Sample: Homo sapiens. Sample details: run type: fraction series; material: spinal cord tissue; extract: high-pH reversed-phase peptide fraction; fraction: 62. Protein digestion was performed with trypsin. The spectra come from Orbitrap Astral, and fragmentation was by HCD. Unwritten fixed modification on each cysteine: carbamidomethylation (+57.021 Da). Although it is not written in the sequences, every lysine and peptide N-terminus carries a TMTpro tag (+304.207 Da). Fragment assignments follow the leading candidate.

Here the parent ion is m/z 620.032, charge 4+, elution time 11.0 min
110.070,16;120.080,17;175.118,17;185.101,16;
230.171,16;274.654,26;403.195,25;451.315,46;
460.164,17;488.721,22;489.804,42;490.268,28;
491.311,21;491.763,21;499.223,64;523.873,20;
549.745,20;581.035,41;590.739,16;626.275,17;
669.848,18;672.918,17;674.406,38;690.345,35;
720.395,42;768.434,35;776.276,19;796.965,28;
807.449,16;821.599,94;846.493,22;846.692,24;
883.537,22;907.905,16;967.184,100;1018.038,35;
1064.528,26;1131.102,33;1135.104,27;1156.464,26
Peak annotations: 120.080 = F immonium, 175.118 = y1, 490.268 = y4, 690.345 = y6, 1064.528 = y10, 1156.464 = b8
Proposed peptides: {"DQGSCGSCWAFGAVEAISDR": "90%"}
Modifications: only the fixed ones; Monoisotopic mass: 2476.1072 Da; Matched intensity: 13%; Backbone bonds with an ion: 5 of 19; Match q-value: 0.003; Precursor neutral mass: 2476.099 Da